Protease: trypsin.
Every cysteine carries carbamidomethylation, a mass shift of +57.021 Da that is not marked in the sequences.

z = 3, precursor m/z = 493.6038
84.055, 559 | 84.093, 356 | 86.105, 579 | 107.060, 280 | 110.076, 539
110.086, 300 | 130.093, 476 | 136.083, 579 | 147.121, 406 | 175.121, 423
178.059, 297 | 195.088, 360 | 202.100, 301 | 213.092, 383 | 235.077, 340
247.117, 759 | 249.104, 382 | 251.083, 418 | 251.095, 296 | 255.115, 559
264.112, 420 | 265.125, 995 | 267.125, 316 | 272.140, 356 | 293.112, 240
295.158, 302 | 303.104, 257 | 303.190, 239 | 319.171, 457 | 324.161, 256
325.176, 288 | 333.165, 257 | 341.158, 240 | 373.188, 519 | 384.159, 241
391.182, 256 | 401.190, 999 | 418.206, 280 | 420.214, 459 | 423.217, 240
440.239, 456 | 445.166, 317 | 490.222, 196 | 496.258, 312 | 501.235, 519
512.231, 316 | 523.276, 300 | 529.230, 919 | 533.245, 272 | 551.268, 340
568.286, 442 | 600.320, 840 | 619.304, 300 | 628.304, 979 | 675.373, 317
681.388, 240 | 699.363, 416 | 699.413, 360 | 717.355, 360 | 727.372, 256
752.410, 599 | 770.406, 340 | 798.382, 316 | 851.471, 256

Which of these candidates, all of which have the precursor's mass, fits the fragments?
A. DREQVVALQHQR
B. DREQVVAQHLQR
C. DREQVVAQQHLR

The peptide is DREQVVALQHQR (A). How many b and y ions does each candidate match? 11 for A, 9 for B and 9 for C.

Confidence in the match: secure
Peak assignments: 175.121 is y(1), 265.125 is b(4)++, 272.140 is b(2), 373.188 is a(3), 384.159 is b(3)-NH3, 423.217 is y(3)-NH3, 440.239 is y(3), 529.230 is b(4), 551.268 is y(4)-NH3, 568.286 is y(4), 628.304 is b(5), 681.388 is y(5), 727.372 is b(6), 752.410 is y(6), 851.471 is y(7)